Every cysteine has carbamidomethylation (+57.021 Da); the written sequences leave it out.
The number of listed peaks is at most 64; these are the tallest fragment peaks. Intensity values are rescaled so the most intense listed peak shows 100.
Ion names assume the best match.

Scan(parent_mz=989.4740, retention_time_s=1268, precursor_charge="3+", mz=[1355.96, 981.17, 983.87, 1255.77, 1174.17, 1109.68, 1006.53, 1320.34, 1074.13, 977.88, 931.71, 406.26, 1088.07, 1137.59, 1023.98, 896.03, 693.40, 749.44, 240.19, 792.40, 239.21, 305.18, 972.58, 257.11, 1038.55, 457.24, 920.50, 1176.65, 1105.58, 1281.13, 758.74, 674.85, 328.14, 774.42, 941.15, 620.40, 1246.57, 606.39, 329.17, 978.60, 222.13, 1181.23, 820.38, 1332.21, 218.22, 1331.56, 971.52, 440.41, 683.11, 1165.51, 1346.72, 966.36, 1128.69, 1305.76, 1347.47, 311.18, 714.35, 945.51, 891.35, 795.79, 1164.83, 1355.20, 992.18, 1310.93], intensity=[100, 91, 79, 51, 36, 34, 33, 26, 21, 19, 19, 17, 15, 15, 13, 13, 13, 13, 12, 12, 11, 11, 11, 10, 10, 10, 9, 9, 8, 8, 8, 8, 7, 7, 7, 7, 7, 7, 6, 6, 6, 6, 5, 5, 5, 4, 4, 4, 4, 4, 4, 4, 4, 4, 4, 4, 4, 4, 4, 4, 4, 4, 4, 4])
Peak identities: 218.22 (y2); 239.21 (b2-H2O); 240.19 (b2-NH3); 257.11 (b2); 305.18 (y3); 328.14 (b3); 406.26 (y4); 457.24 (b4); 606.39 (y6); 620.40 (b5); 674.85 (b12²⁺); 693.40 (y7); 749.44 (b6); 792.40 (y8); 820.38 (b7); 891.35 (b8); 896.03 (b16²⁺); 920.50 (y9); 931.71 (b17²⁺); 945.51 (y18²⁺); 981.17 (y19²⁺); 983.87 (parent-H2O³⁺); 1006.53 (b9); 1023.98 (b19²⁺); 1038.55 (y20²⁺); 1074.13 (y21²⁺); 1088.07 (b20²⁺); 1105.58 (y11); 1109.68 (y22²⁺); 1128.69 (b21-H2O²⁺); 1137.59 (b21²⁺); 1174.17 (y23²⁺); 1176.65 (y12); 1181.23 (b22²⁺); 1255.77 (y24²⁺); 1281.13 (b24²⁺); 1305.76 (y13); 1320.34 (y25²⁺); 1346.72 (y26-H2O²⁺); 1355.96 (y26²⁺)
Possible sequences: {"KQAEYEAADARDQANEANAQVSSLTSAK": "99%"}
Modifications: none
Calculated mass: 2965.4013 Da
Share of listed intensity explained: 85%
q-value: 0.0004
Precursor neutral mass: 2965.400 Da

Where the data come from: Organism: Caenorhabditis elegans. The sample: strain: N2; genotype: wild type; material: whole worms; time: young adult; extract: amyloid enrichment (water-recovered, NaCl-precipitated insoluble fraction). Peptides were produced with trypsin as the protease. The fragmentation method was HCD, and the measurements were made on Orbitrap Fusion Lumos. MS2 resolution: low (0.5 m/z tolerance).